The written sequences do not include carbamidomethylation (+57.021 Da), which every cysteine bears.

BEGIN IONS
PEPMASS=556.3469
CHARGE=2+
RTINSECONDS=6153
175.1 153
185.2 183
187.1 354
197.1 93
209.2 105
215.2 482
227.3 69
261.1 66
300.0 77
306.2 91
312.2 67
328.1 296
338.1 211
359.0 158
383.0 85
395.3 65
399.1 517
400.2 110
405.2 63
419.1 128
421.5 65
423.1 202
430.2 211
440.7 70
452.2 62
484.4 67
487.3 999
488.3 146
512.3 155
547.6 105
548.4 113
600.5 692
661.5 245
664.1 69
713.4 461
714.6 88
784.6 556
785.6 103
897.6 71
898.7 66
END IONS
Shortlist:
- DVIALLGAALR - almost certain
Modifications: none; Theoretical neutral mass: 1110.6761 Da; Bonds covered: 8 of 10; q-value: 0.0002; Measured neutral mass: 1110.679 Da; Order taken from the database: D1-V2, A9-L10
Fragment annotation:
y1	175.1
a2	187.1
b2-H2O	197.1
b2	215.2
a3	300.0
b3	328.1
y3	359.0
b4	399.1
b4 13C	400.2
y4	430.2
y5	487.3
y5 13C	488.3
b5	512.3
prec-H2O++	547.6
y6	600.5
y7	713.4
y8	784.6
y8 13C	785.6
y9	897.6

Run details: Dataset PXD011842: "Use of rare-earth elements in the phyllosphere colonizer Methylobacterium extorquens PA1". Species sampled: Methylorubrum extorquens PA1. Sample conditions: strain: PA1; material: bacterial cells. The protease here was trypsin. The spectra come from Orbitrap Fusion, and fragmentation was by HCD. Fragment m/z values are accurate only to about 0.5.